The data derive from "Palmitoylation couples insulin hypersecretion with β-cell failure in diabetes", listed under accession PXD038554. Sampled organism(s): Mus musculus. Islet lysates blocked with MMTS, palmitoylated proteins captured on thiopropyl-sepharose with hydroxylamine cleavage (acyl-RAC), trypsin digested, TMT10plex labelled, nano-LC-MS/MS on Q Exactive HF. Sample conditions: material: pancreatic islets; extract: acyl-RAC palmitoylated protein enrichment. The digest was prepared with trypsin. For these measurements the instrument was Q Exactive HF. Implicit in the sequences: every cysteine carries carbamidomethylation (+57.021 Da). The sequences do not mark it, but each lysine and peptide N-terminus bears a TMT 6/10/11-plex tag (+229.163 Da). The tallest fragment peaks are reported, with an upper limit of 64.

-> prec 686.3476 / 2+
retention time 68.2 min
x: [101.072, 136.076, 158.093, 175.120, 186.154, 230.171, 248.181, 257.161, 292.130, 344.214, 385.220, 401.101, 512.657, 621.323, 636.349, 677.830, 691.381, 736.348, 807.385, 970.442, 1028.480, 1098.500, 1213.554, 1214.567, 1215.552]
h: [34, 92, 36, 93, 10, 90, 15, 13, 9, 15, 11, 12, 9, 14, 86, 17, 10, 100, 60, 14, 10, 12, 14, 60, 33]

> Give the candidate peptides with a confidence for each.
NYNDAYQVR
Reliability: 99%

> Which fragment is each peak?
101.072 [Imm-Q], 136.076 [Imm-Y], 158.093 [y1-NH3], 175.120 [y1], 230.171 [tag ion], 257.161 [y2-NH3], 292.130 [internal YQ], 344.214 [b1], 385.220 [y3-NH3], 621.323 [b3], 636.349 [y5], 677.830 [precursor-NH3 2+], 736.348 [b4], 807.385 [b5], 970.442 [b6], 1028.480 [y8], 1098.500 [b7]